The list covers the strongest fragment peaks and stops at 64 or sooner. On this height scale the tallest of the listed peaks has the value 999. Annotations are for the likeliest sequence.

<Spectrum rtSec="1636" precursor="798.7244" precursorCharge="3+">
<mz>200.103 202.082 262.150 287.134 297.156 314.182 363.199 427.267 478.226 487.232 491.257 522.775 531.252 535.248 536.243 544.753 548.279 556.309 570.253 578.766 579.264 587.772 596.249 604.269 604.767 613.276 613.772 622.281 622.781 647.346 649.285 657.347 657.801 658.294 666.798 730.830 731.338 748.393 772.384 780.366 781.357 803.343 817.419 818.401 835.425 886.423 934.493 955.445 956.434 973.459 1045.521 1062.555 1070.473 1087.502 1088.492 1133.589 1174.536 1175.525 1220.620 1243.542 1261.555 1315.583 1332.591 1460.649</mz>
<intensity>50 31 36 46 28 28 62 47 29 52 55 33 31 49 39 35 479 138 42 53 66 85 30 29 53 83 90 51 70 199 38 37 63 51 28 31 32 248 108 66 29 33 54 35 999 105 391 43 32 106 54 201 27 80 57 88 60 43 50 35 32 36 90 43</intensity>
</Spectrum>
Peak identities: 262.15 y2, 363.20 y3, 491.26 y4, 548.28 y5, 647.35 y6, 748.39 y7, 835.43 y8, 934.49 y9, 1062.56 y10, 1133.59 y11, 1220.62 y12, 314.18 b3, 427.27 b4, 556.31 b5, 657.35 b6, 772.38 b7, 886.42 b8, 973.46 b9, 487.23 b9^2+, 1087.50 b10, 1174.54 b11, 587.77 b11^2+, 1261.56 b12, 1332.59 b13, 666.80 b13^2+, 1460.65 b14, 730.83 b14^2+, 780.37 b15^2+, 531.25 y5-NH3, 817.42 y8-H2O, 818.40 y8-NH3, 1045.52 y10-NH3, 522.78 y10-H2O^2+, 297.16 b3-NH3, 955.45 b9-H2O, 956.43 b9-NH3, 478.23 b9-H2O^2+, 1070.47 b10-NH3, 535.25 b10-H2O^2+, 578.77 b11-H2O^2+, 579.26 b11-NH3^2+, 1243.54 b12-H2O, 622.28 b12-H2O^2+, 622.78 b12-NH3^2+, 1315.58 b13-NH3, 657.80 b13-H2O^2+, 658.29 b13-NH3^2+, 200.10 internal AQ, 202.08 internal NS, 287.13 internal SAQ, 731.34 b14^2+ iso1
Potential peptides:
* (+57.02)-KGALETDNSNSSAQVSTVGQTSR - uncertain, 50%
* K(+57.02)GALETDNSNSSAQVSTVGQTSR - outside chance, 20%
Neutral mass: 2393.151 Da

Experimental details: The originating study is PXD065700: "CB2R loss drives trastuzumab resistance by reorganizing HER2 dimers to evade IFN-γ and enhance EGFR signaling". Source species: Homo sapiens. Sample conditions: strain: HEK293T; material: cells; genotype: wild type. Digestion enzyme: trypsin. Precursors were fragmented using HCD; instrument: Q Exactive.